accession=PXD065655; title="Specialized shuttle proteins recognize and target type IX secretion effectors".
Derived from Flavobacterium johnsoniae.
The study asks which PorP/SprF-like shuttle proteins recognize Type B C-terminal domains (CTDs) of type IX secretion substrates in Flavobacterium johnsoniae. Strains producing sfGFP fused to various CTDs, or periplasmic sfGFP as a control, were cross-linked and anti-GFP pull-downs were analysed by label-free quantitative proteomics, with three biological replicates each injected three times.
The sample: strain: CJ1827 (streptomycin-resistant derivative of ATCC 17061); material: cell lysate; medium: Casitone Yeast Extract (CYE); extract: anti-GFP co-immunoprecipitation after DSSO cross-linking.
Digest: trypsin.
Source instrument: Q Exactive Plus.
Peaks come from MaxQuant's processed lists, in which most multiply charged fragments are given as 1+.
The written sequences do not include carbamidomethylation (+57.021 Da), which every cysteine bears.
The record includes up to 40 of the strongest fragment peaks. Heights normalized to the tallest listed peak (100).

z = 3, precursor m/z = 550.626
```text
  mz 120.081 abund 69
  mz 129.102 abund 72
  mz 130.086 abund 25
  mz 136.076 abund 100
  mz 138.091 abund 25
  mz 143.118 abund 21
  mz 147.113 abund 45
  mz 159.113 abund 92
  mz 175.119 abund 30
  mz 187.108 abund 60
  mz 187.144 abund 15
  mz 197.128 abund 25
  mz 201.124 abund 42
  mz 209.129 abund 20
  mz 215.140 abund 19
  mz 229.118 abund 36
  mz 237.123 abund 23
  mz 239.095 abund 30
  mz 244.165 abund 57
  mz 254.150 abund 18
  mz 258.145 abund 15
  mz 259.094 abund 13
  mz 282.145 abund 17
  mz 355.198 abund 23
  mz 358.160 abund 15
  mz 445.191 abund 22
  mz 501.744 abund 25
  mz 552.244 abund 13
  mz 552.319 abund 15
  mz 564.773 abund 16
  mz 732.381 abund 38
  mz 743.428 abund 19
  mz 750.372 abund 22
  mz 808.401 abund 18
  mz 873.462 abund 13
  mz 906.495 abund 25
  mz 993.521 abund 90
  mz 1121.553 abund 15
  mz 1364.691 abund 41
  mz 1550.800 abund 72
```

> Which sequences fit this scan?
VSVEEISYIEKEPK
Conf.: 99%

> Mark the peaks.
y1 (147.113), y2 (244.165), y6 (743.428), y7 (906.495), y8 (993.521), y11 (1364.691), y12 2+ (732.381), y13 (1550.800), b2 (187.108), y1-H2O (129.102), y1-NH3 (130.086), y3-H2O (355.198), a2 (159.113), int. IS (201.124), int. VE (229.118), int. EK (258.145), int. EE (259.094), int. VEE (358.160), int. SVEE (445.191), imm Y (136.076)

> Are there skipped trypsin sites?
1: after K11.

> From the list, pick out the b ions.
b2.

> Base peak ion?
The m/z 136.076 peak is imm Y, meaning the immonium ion of tyrosine.